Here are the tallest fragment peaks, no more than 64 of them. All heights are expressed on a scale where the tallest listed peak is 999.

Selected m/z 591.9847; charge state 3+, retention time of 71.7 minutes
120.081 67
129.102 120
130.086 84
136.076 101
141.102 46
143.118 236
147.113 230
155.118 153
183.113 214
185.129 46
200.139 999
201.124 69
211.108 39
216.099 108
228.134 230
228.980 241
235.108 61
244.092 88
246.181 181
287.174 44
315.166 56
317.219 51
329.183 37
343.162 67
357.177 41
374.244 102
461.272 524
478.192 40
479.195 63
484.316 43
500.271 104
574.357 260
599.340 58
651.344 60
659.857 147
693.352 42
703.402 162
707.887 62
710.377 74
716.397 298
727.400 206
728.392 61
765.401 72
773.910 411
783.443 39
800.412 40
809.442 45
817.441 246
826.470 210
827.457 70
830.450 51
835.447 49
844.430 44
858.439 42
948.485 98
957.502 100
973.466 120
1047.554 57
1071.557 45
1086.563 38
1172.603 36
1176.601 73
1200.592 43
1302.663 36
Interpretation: NLDIK(me)EVMNEISGAVK
Posterior probability: 75%
Competing matches: NLDIKE(me)VMNEISGAVK, 15%
Neutral mass: 1772.932 Da
Peak labels (first sequence): 200.14 is a2, 461.27 is y5, 773.91 is y14^2, 716.40 is y13^2, 574.36 is y6, 817.44 is y8, 147.11 is y1, 228.13 is b2, 183.11 is int(IS-H2O), 826.47 is b7, 727.40 is b6, 246.18 is y2, 703.40 is y7, 659.86 is y12^2, 129.10 is y1-H2O, 216.10 is int(SGA), 500.27 is int(DIK(me)E), 374.24 is y4, 957.50 is b8, 948.49 is y9, 244.09 is int(NE), 130.09 is y1-NH3, 710.38 is b6-NH3, 1176.60 is y11, 765.40 is y14-NH3^2, 201.12 is int(IS), 343.16 is b3, 707.89 is y13-NH3^2, 651.34 is y12-NH3^2, 1047.55 is y10, 315.17 is a3, 317.22 is y3, 830.45 is y15^2, 1071.56 is b9, 809.44 is b7-NH3, 1200.59 is b10, 484.32 is int(LDIK(me)), 357.18 is int(NEI), 800.41 is y8-NH3, 211.11 is b2-NH3, 329.18 is int(ISGA), 1172.60 is a10

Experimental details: The sample: organism: Metallosphaera javensis; material: whole cells; treatment: none (host monoculture). The proteins underwent trypsin digestion. Acquired on Orbitrap Exploris 480 with HCD.